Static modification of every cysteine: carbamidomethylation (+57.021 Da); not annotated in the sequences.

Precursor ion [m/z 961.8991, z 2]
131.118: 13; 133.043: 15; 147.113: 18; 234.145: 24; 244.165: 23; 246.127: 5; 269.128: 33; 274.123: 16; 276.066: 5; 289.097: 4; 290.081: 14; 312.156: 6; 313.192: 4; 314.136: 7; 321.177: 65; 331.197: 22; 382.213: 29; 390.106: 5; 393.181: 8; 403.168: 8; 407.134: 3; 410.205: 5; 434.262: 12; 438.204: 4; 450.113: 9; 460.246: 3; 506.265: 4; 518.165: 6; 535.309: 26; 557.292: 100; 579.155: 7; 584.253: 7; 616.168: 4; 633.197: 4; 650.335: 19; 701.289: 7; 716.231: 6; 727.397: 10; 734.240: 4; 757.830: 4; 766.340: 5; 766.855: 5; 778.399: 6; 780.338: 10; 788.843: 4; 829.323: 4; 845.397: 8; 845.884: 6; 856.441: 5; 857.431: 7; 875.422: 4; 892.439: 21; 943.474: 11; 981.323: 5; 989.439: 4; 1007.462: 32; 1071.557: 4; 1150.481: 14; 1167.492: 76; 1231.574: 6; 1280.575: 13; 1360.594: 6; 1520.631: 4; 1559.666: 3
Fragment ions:
m/z 133.043: imm(C(cam))
m/z 147.113: y(1)
m/z 244.165: y(2)
m/z 246.127: a(2)
m/z 274.123: b(2)
m/z 313.192: y(3)-18
m/z 314.136: int PES
m/z 331.197: y(3)
m/z 403.168: b(3)
m/z 450.113: int CEC
m/z 460.246: y(4)
m/z 557.292: y(5)
m/z 579.155: int CECE
m/z 727.397: y(7)
m/z 856.441: y(8)
m/z 943.474: y(9)
m/z 1231.574: y(11)
m/z 1360.594: y(12)
m/z 1520.631: y(13)
Proposed peptides: {"ICECECQSEGIPESPK": 0.99}
Elemental formula: C76H123N21O31S3 | Matched intensity: 34% | Backbone bonds with an ion: 12 of 15 | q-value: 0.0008 | Source protein: Integrin beta-1 (ITGB1, P05556) | Residues: 461-476 | Organism: Homo sapiens | Measured neutral mass: 1921.784 Da | Order not fixed by the main ion series: I1-C2, C6-Q7, G10-I11

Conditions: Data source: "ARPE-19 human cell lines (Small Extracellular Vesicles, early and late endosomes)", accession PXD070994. Material from Homo sapiens was analysed. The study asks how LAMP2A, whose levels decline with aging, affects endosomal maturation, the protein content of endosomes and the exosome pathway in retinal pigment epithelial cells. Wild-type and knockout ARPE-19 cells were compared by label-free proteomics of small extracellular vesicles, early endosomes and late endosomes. Digest: trypsin. Data acquired on Q Exactive HF.